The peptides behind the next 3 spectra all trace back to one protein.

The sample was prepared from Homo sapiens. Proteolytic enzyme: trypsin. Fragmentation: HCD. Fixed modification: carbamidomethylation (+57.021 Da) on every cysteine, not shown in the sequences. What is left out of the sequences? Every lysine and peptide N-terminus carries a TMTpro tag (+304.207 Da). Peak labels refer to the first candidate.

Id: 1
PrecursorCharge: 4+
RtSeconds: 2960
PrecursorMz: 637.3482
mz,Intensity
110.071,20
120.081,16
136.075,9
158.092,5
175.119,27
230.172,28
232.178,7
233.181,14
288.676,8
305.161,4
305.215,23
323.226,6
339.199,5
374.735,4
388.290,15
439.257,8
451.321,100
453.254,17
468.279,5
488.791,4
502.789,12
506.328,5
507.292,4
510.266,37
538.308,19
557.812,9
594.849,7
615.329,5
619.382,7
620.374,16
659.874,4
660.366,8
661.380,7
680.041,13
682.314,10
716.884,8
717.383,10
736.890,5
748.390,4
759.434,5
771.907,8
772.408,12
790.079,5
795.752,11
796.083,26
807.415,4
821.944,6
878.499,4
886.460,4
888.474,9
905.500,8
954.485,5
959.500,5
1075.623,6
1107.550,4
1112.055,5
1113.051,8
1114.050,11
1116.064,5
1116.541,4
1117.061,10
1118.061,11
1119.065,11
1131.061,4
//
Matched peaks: 175.119 = y1, 510.266 = y4, 682.314 = y6, 557.812 = y7^2+, 615.329 = y8^2+, 771.907 = y11^2+, 288.676 = b2^2+, 339.199 = b3^2+, 905.500 = b5, 453.254 = b5^2+, 502.789 = b6^2+, 538.308 = b7^2+, 594.849 = b8^2+, 716.884 = b10^2+, 158.092 = y1-NH3, 305.161 = y2-NH3, 660.366 = b3-NH3, 759.434 = b4-NH3, 888.474 = b5-NH3, 120.081 = immonium F, 305.215 = intact tag, 717.383 = b10^2+ isotope, 772.408 = y11^2+ isotope
Candidate: RDTVEVALEDKGDSTFR (99%)

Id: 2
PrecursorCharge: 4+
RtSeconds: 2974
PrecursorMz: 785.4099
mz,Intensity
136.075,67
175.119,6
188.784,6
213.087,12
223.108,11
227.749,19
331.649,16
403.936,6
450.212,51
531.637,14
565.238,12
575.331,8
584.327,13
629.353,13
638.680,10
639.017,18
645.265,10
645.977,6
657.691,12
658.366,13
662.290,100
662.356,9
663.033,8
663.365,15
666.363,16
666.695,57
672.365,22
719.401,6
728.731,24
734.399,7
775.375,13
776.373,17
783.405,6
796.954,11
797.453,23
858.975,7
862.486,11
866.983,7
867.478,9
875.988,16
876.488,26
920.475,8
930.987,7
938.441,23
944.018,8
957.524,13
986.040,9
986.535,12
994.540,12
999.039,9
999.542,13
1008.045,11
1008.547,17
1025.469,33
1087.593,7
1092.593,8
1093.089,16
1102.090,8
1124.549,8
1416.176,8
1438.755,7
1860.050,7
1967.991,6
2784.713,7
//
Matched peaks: 175.119 = y1, 450.212 = y4, 565.238 = y5, 662.290 = y6, 331.649 = y6^2+, 775.375 = y7, 938.441 = y8, 1025.469 = y9, 1124.549 = y10, 796.954 = b9^2+, 531.637 = b9^3+, 875.988 = b11^2+, 584.327 = b11^3+, 957.524 = b12^2+, 638.680 = b12^3+, 1008.045 = b13^2+, 672.365 = b13^3+, 734.399 = b15^3+, 645.265 = y6-NH3, 866.983 = b11-H2O^2+, 867.478 = b11-NH3^2+, 999.039 = b13-H2O^2+, 213.087 = int PD, 136.075 = immonium Y, 639.017 = b12^3+ isotope, 876.488 = b11^2+ isotope, 999.542 = b13-H2O^2+ isotope, 1008.547 = b13^2+ isotope
Candidate: KANIRDNGDGTYTVSYLPDMSGR (99%)

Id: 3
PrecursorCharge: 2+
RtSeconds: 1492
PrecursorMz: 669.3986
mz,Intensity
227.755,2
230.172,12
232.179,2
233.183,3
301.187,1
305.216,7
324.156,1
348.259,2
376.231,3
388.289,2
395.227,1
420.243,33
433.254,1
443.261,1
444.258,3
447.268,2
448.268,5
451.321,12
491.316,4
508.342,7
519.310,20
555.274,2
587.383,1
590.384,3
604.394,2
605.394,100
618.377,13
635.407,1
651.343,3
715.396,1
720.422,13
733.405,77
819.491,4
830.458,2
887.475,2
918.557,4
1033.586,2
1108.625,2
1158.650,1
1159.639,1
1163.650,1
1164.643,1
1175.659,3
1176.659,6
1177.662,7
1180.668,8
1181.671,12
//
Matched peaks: 451.321 = y1, 508.342 = y2, 605.394 = y3, 720.422 = y4, 819.491 = y5, 918.557 = y6, 420.243 = b1, 519.310 = b2, 618.377 = b3, 733.405 = b4, 830.458 = b5, 887.475 = b6, 587.383 = y3-H2O, 715.396 = b4-H2O, 491.316 = a2, 590.384 = a3, 305.216 = intact tag
Candidate: DVVDPGK (99%)

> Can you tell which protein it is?
Filamin-C (FLNC, Q14315).